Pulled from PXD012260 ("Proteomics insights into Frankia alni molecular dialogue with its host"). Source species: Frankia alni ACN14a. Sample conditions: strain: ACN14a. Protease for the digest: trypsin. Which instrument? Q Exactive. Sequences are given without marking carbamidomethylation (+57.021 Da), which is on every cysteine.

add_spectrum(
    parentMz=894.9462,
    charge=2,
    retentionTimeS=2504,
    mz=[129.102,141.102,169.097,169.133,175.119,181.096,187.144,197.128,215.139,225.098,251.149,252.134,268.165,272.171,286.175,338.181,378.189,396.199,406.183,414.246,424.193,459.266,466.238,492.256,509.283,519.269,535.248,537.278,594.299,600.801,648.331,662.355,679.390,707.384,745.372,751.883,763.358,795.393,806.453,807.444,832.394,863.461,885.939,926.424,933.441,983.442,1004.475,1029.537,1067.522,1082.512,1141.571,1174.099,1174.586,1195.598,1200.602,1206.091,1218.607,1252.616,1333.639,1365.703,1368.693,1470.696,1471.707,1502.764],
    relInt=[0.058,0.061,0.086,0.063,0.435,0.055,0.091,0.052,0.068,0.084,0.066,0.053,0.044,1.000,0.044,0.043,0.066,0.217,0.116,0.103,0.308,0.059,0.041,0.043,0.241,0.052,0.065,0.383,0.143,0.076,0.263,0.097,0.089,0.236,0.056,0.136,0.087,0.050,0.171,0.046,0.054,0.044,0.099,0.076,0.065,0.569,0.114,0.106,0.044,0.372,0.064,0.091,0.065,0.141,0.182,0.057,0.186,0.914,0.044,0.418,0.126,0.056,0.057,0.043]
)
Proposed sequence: AGASHLGLVGYDLSASDR
Certainty: high
Other contenders: none close
PTMs: none
Formula: C76H121N23O27
Precursor mass error: -1.3 ppm
Matched intensity: 62%
Cleavages seen: 12 of 17
Source protein: Leucine-binding protein domain-containing protein (FRAAL5631, Q0RE48)
Protein positions: 182-199
Taxon: Frankia alni
Precursor neutral mass: 1787.878 Da
Order not fixed by the main ion series: A1-A3, S14-D17
Marked peaks: 175.119 (y1); 225.098 (internal SH); 251.149 (internal HL); 338.181 (internal SHL); 396.199 (a5); 406.183 (b5-18); 424.193 (b5); 509.283 (a6); 519.269 (b6-18); 535.248 (y5); 537.278 (b6); 594.299 (b7); 648.331 (y6); 679.390 (a8); 707.384 (b8); 751.883 (y14^2+); 763.358 (y7); 795.393 (y15^2+); 806.453 (b9); 885.939 (prec-18^2+); 926.424 (y8); 983.442 (y9); 1082.512 (y10); 1141.571 (b12); 1195.598 (y11); 1252.616 (y12); 1365.703 (y13); 1502.764 (y14)